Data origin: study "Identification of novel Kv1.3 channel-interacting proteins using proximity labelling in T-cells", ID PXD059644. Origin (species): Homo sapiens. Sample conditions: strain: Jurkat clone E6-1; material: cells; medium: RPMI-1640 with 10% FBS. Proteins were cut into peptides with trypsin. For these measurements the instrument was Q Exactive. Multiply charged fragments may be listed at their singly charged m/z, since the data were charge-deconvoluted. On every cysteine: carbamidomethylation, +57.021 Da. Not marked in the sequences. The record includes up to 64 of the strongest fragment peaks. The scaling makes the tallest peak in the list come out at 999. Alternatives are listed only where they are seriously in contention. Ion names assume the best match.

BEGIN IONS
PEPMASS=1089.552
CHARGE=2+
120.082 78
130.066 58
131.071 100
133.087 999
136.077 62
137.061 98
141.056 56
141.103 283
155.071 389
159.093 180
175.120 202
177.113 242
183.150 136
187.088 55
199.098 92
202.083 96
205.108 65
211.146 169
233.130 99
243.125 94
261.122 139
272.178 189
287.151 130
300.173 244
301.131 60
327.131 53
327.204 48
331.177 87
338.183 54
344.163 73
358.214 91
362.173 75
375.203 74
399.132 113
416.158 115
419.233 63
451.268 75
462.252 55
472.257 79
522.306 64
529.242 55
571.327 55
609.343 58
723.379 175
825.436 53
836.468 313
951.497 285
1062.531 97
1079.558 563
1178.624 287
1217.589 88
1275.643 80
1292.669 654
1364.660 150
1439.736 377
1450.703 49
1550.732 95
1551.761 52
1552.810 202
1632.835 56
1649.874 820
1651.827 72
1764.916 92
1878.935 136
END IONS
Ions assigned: {"175.120": "y_1 +R", "338.183": "y_2 +Y", "451.268": "y_3 +L", "522.306": "y_4 +A", "609.343": "y_5 +S", "723.379": "y_6 +N", "836.468": "y_7 +I", "951.497": "y_8 +D", "1079.558": "y_9 +Q", "1178.624": "y_10 +V", "1292.669": "y_11 +N", "1439.736": "y_12 +F", "1552.810": "y_13 +L", "1649.874": "y_14 +P", "825.436": "y_14++", "1764.916": "y_15 +D", "1878.935": "y_16 +N", "300.173": "b_2 +IW", "529.242": "b_4 +ND", "1062.531": "y_9-NH3", "1275.643": "y_11-NH3", "1632.835": "y_14-NH3", "1551.761": "b_13-H2O", "272.178": "a_2", "183.150": "internal PL-CO", "202.083": "internal NS", "211.146": "internal PL", "301.131": "internal WN", "327.131": "internal NDP", "358.214": "internal PLF", "375.203": "internal LFN", "416.158": "internal WND", "472.257": "internal PLFN", "571.327": "internal PLFNV", "120.082": "F immonium", "136.077": "Y immonium", "159.093": "W immonium"}
Interpretation: IWNDPLFNVQDINSALYR
Estimated probability: 99%
PTMs: none
Molecular formula: C100H148N26O29
Calculated mass: 2177.0906 Da
Share of listed intensity explained: 62%
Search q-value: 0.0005
Organism: Homo sapiens
Neutral mass: 2177.089 Da
Stretches of unproven order: I1-W2